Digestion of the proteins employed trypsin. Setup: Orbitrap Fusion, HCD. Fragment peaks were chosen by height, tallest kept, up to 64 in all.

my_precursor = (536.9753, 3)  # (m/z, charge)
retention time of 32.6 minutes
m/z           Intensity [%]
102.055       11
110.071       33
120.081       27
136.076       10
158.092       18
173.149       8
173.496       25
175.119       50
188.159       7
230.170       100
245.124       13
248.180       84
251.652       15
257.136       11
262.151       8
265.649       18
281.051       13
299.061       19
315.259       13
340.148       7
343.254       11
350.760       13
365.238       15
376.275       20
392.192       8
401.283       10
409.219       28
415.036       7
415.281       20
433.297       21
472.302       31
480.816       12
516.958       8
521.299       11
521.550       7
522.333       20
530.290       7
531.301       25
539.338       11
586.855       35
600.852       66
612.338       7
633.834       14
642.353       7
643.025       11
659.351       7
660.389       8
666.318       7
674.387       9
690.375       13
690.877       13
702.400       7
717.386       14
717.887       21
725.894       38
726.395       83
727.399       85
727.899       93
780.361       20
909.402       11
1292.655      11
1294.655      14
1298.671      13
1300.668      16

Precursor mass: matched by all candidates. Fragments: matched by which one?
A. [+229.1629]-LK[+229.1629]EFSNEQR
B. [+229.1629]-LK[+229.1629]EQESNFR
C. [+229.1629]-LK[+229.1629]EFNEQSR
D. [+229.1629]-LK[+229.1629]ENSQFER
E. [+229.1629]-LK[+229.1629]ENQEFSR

E, which is [+229.1629]-LK[+229.1629]ENQEFSR. Matching b and y ions: 7 for A, 7 for B, 9 for C, 9 for D and 13 for E.

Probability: 99%
Peak assignments: {"y(1) +R": 175.119, "y(2) +S": 262.151, "y(3) +F": 409.219, "y(5) +QE": 666.318, "y(6) +N": 780.361, "y(7) +E": 909.402, "y(8)^2 +K[+229.1629]": 633.834, "b(1) +[+229.1629]-L": 343.254, "b(2)^2 +K[+229.1629]": 350.760, "b(3)^2 +E": 415.281, "b(4)^2 +N": 472.302, "b(6)^2 +QE": 600.852, "b(7)^2 +F": 674.387, "y(1)-NH3": 158.092, "y(2)-NH3": 245.124, "y(3)-NH3": 392.192, "a(1)": 315.259, "parent-NH3^3": 531.301, "E immonium": 102.055, "F immonium": 120.081, "intact tag": 230.170}